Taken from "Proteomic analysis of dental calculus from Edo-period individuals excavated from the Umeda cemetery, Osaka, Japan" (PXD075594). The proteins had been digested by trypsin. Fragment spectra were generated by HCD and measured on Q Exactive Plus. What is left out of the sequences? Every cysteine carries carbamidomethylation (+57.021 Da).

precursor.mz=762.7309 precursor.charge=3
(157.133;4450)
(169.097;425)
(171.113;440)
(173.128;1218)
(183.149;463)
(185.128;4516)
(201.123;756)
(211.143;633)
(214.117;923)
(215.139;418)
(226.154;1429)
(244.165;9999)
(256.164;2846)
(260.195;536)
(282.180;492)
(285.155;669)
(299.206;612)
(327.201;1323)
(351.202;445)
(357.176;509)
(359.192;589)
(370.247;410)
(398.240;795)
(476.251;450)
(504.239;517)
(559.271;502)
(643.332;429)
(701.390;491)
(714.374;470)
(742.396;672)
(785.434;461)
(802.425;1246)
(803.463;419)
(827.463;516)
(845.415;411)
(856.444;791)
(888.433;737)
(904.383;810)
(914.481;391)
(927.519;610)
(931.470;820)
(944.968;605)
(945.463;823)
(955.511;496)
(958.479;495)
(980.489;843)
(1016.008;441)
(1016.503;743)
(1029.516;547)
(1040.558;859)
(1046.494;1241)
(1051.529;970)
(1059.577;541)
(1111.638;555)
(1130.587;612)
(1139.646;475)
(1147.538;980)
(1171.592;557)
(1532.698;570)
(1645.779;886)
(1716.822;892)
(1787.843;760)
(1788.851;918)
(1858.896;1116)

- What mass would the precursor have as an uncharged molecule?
  2285.171 Da, which is the difference m/z − 1.00728 multiplied by 3.

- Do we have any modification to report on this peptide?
  No, none to report.

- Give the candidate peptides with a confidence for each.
    ALAAALCRVNVTDETGATIDPK (prob. 99%)

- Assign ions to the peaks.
  a2	157.133
int(VT-CO)	173.128
b2	185.128
int(VT)	201.123
int(VN)	214.117
int(TI)	215.139
y2-H2O	226.154
y2	244.165
b3	256.164
a4	299.206
b4	327.201
y3	359.192
b5	398.240
y7	701.390
y8	802.425
b8	827.463
y16^2+	888.433
y9	931.470
y17^2+	944.968
y17^2+ isotope	945.463
y18^2+	980.489
y19^2+	1016.008
y19^2+ isotope	1016.503
b10	1040.558
y10	1046.494
y20^2+	1051.529
a11	1111.638
b11	1139.646
y11	1147.538